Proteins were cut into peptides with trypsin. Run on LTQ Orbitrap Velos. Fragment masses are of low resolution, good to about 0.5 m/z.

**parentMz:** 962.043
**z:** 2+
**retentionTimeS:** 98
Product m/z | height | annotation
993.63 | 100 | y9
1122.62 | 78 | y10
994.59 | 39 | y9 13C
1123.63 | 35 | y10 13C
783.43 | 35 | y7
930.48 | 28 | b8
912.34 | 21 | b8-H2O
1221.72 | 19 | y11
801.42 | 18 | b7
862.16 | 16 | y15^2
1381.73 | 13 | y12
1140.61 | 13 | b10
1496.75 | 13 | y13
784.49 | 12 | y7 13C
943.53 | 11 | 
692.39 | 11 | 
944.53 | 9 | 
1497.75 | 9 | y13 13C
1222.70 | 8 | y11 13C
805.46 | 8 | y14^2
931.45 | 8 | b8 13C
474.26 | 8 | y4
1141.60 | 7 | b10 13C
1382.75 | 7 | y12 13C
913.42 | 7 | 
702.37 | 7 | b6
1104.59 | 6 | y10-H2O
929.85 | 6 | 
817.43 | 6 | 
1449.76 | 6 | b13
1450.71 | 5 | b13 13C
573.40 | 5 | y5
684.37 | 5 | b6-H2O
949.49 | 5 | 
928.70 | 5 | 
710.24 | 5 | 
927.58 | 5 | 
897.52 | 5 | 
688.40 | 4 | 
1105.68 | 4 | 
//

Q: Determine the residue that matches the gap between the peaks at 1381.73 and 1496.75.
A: Here the gap is 115.02, a match for aspartate (D) with its residue mass of 115.03.

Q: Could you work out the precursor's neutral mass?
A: (m/z − 1.00728) × 2 = 1922.071 Da.

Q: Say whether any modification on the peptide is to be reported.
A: Yes, it is modified: carbamidomethylation on C6.

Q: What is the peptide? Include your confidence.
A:
* SILLDC[+57.0215]VEPLPLVEVVK | 99%

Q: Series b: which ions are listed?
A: b6, b7, b8, b10 and b13.

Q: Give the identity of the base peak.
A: m/z 993.63 = y9; the last 9 residues (PLPLVEVVK), charge 1+.

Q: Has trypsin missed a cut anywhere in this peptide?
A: None present.